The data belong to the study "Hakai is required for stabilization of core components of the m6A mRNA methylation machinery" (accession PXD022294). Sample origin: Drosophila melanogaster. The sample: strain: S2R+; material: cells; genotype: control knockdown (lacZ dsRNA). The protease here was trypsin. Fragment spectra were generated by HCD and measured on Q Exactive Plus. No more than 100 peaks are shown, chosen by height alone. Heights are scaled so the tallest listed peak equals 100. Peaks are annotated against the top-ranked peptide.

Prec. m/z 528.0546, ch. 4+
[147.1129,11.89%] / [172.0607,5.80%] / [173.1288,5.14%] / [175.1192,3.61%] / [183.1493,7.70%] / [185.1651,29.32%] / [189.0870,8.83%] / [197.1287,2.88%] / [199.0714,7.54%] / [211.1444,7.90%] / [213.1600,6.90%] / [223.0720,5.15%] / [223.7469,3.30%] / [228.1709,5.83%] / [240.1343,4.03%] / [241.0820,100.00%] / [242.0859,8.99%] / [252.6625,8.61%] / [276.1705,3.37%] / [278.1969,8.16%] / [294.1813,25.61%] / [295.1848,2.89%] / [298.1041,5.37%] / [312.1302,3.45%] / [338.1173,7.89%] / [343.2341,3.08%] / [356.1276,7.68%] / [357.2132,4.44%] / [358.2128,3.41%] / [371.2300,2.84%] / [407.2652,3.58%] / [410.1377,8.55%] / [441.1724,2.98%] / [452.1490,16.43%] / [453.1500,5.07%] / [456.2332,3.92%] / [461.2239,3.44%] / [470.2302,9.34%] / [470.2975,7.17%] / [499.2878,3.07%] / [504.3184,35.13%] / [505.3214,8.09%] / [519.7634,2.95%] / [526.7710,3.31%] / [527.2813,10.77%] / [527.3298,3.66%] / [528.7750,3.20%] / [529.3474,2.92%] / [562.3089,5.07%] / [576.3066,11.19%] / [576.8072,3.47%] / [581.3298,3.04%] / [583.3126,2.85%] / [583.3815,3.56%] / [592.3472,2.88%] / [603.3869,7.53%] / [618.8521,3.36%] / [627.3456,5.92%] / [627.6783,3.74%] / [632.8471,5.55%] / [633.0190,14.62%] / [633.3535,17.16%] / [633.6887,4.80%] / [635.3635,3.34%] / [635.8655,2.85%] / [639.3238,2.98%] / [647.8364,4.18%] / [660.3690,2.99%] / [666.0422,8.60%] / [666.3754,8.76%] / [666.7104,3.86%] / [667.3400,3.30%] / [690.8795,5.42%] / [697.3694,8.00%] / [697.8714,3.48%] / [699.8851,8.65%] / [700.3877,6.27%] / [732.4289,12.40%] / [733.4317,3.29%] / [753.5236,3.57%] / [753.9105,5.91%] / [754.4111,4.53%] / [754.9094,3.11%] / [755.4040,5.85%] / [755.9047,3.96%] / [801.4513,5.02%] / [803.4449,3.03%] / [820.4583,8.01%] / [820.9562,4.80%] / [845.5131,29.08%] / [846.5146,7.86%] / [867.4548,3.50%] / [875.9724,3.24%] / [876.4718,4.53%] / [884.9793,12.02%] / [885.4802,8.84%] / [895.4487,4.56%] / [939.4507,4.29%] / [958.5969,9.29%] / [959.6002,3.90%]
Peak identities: y1 +K 147.1129 | y2 +F 294.1813 | y3 +I 407.2652 | y4 +P 504.3184 | y4++ 252.6625 | y5 +V 603.3869 | y6 +E 732.4289 | y7 +I 845.5131 | y8 +I 958.5969 | y11++ +SSH 635.3635 | y12++ +E 699.8851 | y14++ +IQ 820.4583 | y15++ +E 884.9793 | y16+++ +K 633.0190 | y17+++ +V 666.0422 | b2 +LV 213.1600 | b4 +KE 470.2975 | b5 +I 583.3815 | b10++ 576.3066 | b11++ +I 632.8471 | b13++ +IE 753.9105 | b14++ +V 803.4449 | y2-H2O 276.1705 | y12-H2O++ 690.8795 | y13-NH3++ 755.4040 | y15-H2O++ 875.9724 | y15-NH3++ 876.4718 | a2 185.1651 | PI-CO internal 183.1493 | VP internal 197.1287 | PI internal 211.1444 | VK internal 228.1709 | SSH internal 312.1302 | VKE internal 357.2132 | PIF internal 358.2128 | KEI internal 371.2300 | ESSH internal 441.1724 | KEIQ internal 499.2878 | y2 13C 295.1848 | y4 13C 505.3214 | b10++ 13C 576.8072 | y16+++ 13C 633.3535 | y16+++ 13C2 633.6887 | y11++ 13C 635.8655 | y17+++ 13C 666.3754 | y17+++ 13C2 666.7104 | y12++ 13C 700.3877 | y6 13C 733.4317 | b13++ 13C 754.4111 | b13++ 13C2 754.9094 | y13-NH3++ 13C 755.9047 | y14++ 13C 820.9562 | y7 13C 846.5146 | y15++ 13C 885.4802 | y8 13C 959.6002
Top hit: LVKEIQESSHIIEVPIFK (99%)
Modifications: none; Theoretical neutral mass: 2108.1881 Da; Mass error: +0.5 ppm; Matched intensity: 57%; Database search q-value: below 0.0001